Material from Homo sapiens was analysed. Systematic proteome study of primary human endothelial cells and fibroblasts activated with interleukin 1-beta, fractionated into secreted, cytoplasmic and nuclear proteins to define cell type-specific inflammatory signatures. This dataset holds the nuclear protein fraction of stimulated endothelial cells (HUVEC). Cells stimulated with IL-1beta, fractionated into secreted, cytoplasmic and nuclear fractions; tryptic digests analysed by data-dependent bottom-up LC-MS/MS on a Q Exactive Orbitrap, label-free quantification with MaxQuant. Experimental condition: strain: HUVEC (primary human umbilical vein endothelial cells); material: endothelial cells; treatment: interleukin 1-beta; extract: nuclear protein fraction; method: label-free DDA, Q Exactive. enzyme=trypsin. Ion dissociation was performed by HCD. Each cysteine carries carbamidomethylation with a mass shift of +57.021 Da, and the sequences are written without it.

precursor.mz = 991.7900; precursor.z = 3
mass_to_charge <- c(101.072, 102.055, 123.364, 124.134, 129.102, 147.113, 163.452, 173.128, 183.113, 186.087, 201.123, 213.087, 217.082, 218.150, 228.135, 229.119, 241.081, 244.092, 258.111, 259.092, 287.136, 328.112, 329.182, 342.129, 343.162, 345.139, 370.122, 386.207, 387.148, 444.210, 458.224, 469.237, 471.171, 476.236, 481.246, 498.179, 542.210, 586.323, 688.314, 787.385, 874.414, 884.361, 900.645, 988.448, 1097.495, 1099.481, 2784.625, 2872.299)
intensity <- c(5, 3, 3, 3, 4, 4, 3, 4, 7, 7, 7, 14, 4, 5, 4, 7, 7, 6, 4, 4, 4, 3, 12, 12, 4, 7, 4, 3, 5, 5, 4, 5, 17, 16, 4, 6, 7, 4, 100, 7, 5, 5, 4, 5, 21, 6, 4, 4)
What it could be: {"QEEESLGQVTDQVEVNAQNSVPDEEAK isolated at M+1": "55%", "QEEESLGQVTDQVEVN(+0.98)AQNSVPDEEAK": "15%", "QEEESLGQ(+0.98)VTDQVEVNAQNSVPDEEAK": "10%", "QEEESLGQVTDQ(+0.98)VEVNAQNSVPDEEAK": "10%"}
Precursor neutral mass: 2972.348 Da (M+1 peak)
Peak labels, taking the likeliest candidate: 147.113 [y1], 218.150 [y2], 476.236 [y4], 688.314 [y6], 787.385 [y7], 874.414 [y8], 988.448 [y9], 258.111 [b2], 387.148 [b3], 129.102 [y1-H2O], 201.123 [y2-NH3], 329.182 [y3-H2O], 458.224 [y4-H2O], 1099.481 [y10-NH3], 241.081 [b2-NH3], 370.122 [b3-NH3], 498.179 [b4-H2O], 884.361 [b8-NH3], 101.072 [a1], 186.087 [internal GQ], 213.087 [internal PD], 217.082 [internal ES], 228.135 [internal QV], 229.119 [internal VE], 244.092 [internal DQ], 259.092 [internal EE], 342.129 [internal PDE], 343.162 [internal DQV], 345.139 [internal TDQ], 386.207 [internal SLGQ], 444.210 [internal QVTD], 471.171 [internal PDEE], 542.210 [internal PDEEA], 102.055 [E immonium]